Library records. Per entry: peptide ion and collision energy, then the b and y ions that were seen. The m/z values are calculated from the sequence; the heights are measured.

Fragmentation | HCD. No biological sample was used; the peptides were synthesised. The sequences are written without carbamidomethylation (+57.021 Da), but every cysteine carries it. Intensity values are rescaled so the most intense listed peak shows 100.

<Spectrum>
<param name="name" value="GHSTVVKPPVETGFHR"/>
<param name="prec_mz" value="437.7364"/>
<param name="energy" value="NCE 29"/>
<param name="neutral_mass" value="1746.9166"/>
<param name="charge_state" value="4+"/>
<mzs>156.593 175.119 195.088 230.127 258.638 282.120 309.161 312.178 314.831 347.182 355.203 373.683 383.167 389.880 403.730 423.217 452.256 459.246 471.743 482.236 501.790 516.268 520.270 525.276 566.311 581.304 584.317 616.835 617.315 633.851 645.346 683.385 709.399 746.358 777.425 845.426 942.479 1039.532</mzs>
<intensities>3 14 31 5 10 8 16 18 2 39 1 1 8 1 21 9 9 15 33 24 18 38 100 1 10 24 9 1 29 3 3 3 3 23 1 6 10 4</intensities>
<annotation>"y2++" "y1" "b2" "y3++" "y4++" "b3" "y5++" "y2" "y8+++" "y9+++" "b7++" "y6++" "b4" "y10+++" "b8++" "y7++" "b9++" "y3" "y8++" "b5" "b10++" "y4" "y9++" "b15+++" "b11++" "b6" "y10++" "b12++" "y5" "y11++" "b13++" "y12++" "b7" "y6" "y14++" "y7" "y8" "y9"</annotation>
</Spectrum>

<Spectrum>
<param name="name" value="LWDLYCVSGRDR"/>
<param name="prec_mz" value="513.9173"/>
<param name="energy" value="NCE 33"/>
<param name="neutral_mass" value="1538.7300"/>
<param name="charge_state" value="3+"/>
<mzs>175.119 252.138 290.146 295.654 300.171 345.188 415.198 425.203 503.268 506.735 528.282 563.277 590.300 620.791 689.369 713.830 849.400 1012.463</mzs>
<intensities>9 1 1 1 7 1 4 4 1 13 1 33 2 100 1 40 1 1</intensities>
<annotation>"y1" "y4++" "y2" "y5++" "b2" "y6++" "b3" "y7++" "y4" "y8++" "b4" "y9++" "y5" "y10++" "y6" "y11++" "y7" "y8"</annotation>
</Spectrum>

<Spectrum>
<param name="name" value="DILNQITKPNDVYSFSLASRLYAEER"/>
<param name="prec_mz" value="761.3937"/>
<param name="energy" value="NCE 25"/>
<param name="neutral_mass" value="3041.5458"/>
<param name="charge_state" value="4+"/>
<mzs>175.119 229.118 304.162 342.202 456.245 481.253 512.265 547.783 564.618 584.304 604.325 626.830 647.841 676.364 697.388 706.348 721.375 749.046 755.062 764.891 782.729 798.436 820.424 846.423 863.110 895.957 901.124 926.531 938.819 953.471 1010.492 1010.523 1059.019 1173.590 1252.653 1351.722</mzs>
<intensities>5 72 9 27 9 2 2 6 5 15 7 10 19 11 10 29 25 25 4 52 39 9 51 74 44 5 100 5 71 5 4 4 34 5 3 3</intensities>
<annotation>"y1" "b2" "y2" "b3" "b4" "y12+++" "y8++" "y9++" "y14+++" "b5" "y10++" "b11++" "y11++" "b12++" "b6" "y18+++" "y12++" "y19+++" "b20+++" "y13++" "y20+++" "b7" "y21+++" "y14++" "y22+++" "y15++" "y23+++" "b8" "y24+++" "y16++" "y17++" "b18++" "y18++" "y20++" "b11" "b12"</annotation>
</Spectrum>

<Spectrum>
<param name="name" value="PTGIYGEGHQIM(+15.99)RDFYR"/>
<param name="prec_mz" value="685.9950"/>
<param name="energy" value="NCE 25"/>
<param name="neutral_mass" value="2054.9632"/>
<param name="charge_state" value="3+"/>
<mzs>175.119 199.108 256.129 369.213 485.251 532.277 669.822 734.344 762.854 844.386 900.928 929.439 979.963</mzs>
<intensities>3 26 12 20 3 5 5 4 42 100 9 85 59</intensities>
<annotation>"y1" "b2" "b3" "b4" "y3" "b5" "y10++" "y11++" "y12++" "y13++" "y14++" "y15++" "y16++"</annotation>
</Spectrum>

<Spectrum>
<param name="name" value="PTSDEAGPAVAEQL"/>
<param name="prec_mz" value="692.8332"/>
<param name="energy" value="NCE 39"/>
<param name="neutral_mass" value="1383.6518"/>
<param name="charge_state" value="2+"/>
<mzs>132.102 199.108 260.160 286.140 401.167 530.209 601.246 658.268 755.321 826.358 925.426</mzs>
<intensities>48 32 42 15 71 45 37 72 12 100 19</intensities>
<annotation>"y1" "b2" "y2" "b3" "b4" "b5" "b6" "b7" "b8" "b9" "b10"</annotation>
</Spectrum>

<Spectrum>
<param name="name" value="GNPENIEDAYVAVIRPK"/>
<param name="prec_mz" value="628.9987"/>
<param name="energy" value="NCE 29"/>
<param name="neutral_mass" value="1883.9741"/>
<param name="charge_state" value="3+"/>
<mzs>147.113 172.072 244.166 269.124 306.713 342.232 391.766 400.267 513.351 612.419 630.851 683.456 687.393 744.414 782.525 808.936 857.462 945.588 1016.625 1131.652 1260.695 1487.822</mzs>
<intensities>11 27 11 4 6 10 16 13 33 48 22 100 16 56 36 17 93 14 5 15 17 4</intensities>
<annotation>"y1" "b2" "y2" "b3" "y5++" "y6++" "y7++" "y3" "y4" "y5" "y11++" "y6" "y12++" "y13++" "y7" "y14++" "y15++" "y8" "y9" "y10" "y11" "y13"</annotation>
</Spectrum>